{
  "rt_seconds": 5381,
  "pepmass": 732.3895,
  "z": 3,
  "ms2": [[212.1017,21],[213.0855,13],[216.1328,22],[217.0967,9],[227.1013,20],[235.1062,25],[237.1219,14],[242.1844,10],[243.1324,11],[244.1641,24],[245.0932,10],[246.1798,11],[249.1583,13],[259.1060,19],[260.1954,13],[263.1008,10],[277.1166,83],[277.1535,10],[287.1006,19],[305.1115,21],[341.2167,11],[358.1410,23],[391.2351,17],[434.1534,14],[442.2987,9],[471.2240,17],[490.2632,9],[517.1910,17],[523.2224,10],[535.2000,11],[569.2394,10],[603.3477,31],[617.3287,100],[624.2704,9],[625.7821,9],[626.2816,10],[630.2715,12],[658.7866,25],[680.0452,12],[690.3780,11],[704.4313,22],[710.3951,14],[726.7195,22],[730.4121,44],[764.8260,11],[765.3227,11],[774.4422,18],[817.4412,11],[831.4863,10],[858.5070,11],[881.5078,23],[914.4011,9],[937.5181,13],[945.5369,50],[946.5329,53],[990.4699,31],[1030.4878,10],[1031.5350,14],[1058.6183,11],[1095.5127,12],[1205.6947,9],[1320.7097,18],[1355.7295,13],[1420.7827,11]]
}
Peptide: (ac)-DFETLKVDFLSKLPEMLK
Assignment confidence: 0.85
Other possibilities: other - 0.15
Molecular formula: C102H163N21O30S
Calculated mass: 2194.1595 Da
Precursor mass error: -5.9 ppm
Share of listed intensity explained: 68%
Bond coverage: 15 of 17
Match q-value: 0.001
From protein: Glutathione S-transferase class-mu 26 kDa isozyme (P08515)
Taxon: Schistosoma japonicum
Explained peaks: int. SK (216.1328), int. PE (227.1013), int. DF-CO (235.1062), y2-H2O (242.1844), y2 (260.1954), int. DF (263.1008), a2 (277.1166), b2-H2O (287.1006), b2 (305.1115), int. PEM (358.1410), y3 (391.2351), b3 (434.1534), int. TLKV (442.2987), int. LPEM (471.2240), int. KVDF (490.2632), b4-H2O (517.1910), b4 (535.2000), y10++ (603.3477), y5 (617.3287), b5-H2O (630.2715), y17+++ (680.0452), y12++ (710.3951), parent-NH3+++ (726.7195), y6 (730.4121), y13++ (774.4422), y7 (858.5070), y15++ (881.5078), y16-NH3++ (937.5181), y8 (945.5369), y8 13C (946.5329), b8 (990.4699), y9 (1058.6183), y10 (1205.6947), y11 (1320.7097)

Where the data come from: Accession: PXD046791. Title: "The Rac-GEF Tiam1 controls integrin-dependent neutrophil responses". The biological source of the sample is Mus musculus. The sample: material: neutrophils; treatment: fMLP; bait GST-Rac1-G15A; extract: GST-Rac1-G15A pull-down, high-pH reversed-phase fractions. The sample was digested using trypsin. Fragmentation: HCD; instrument: Orbitrap Fusion Lumos.